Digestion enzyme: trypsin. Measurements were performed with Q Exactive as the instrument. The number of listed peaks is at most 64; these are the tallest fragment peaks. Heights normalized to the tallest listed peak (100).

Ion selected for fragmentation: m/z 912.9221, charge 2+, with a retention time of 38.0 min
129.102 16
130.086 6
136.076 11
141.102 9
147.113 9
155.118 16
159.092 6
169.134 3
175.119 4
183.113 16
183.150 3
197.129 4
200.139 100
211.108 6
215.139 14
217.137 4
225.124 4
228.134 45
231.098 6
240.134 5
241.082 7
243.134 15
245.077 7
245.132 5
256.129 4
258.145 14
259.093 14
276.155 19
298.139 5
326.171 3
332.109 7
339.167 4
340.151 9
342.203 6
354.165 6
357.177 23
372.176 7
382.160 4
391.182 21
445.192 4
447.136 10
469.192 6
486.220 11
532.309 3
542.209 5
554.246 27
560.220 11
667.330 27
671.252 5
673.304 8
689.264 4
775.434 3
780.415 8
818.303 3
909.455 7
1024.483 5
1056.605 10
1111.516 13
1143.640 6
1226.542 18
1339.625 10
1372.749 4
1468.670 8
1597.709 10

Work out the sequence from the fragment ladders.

The uncharged mass of the precursor at m/z 912.9221 (2+) is 1823.830 Da.

The y-ion series, read from the C-terminus, with a start of 19.018 (water plus a proton):
y1 147.113: +128.095 = K
y2 276.155: +129.042 = E
y3 391.182: +115.027 = D
y4 554.246: +163.064 = Y
y5 667.330: +113.084 = L/I
y6 780.415: +113.085 = L/I
y7 909.455: +129.040 = E
y8 1024.483: +115.028 = D
y9 1111.516: +87.033 = S
y10 1226.542: +115.026 = D
y11 1339.625: +113.083 = L/I
y12 1468.670: +129.045 = E
y13 1597.709: +129.039 = E
From the end of the y ladder to the whole peptide (MH+): 227.13 = a gap (could be A + R, or L/I + N, or Q + V, in either order)

Start at 1.007 (a proton) and follow the b series from the N-terminus:
b2 228.134: +227.127 = a gap (could be A + R, or L/I + N, or Q + V, in either order)
b3 357.177: +129.043 = E
b4 486.220: +129.043 = E

The steps fix [227.127]EELDSDELLYDEK, where a mass stands for residues that they leave open. Read L as L or I.

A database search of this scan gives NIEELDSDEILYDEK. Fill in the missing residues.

The gap of 227.127 is NI, calculated 227.127.
Its calculated mass is 1823.831 Da, and the precursor gives 1823.830.

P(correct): 0.99
Annotated peaks: 129.10 (y1-H2O+), 130.09 (y1-NH3+), 136.08 (Imm-Y), 147.11 (y1+), 200.14 (a2+), 211.11 (b2-NH3+), 215.14 (internal IE-CO), 225.12 (internal IE-H2O), 228.13 (b2+), 231.10 (internal EE-CO), 241.08 (internal EE-H2O), 243.13 (internal IE), 245.08 (internal DE), 258.15 (y2-H2O+), 259.09 (internal EE), 276.16 (y2+), 332.11 (internal SDE), 339.17 (b3-H2O+), 340.15 (b3-NH3+), 354.17 (internal IEE-H2O), 357.18 (b3+), 372.18 (internal IEE), 391.18 (y3+), 445.19 (internal ELDS), 447.14 (internal DSDE), 469.19 (b4-NH3+), 486.22 (b4+), 554.25 (y4+), 667.33 (y5+), 780.42 (y6+), 909.46 (y7+), 1024.48 (y8+), 1111.52 (y9+), 1226.54 (y10+), 1339.63 (y11+), 1468.67 (y12+), 1597.71 (y13+)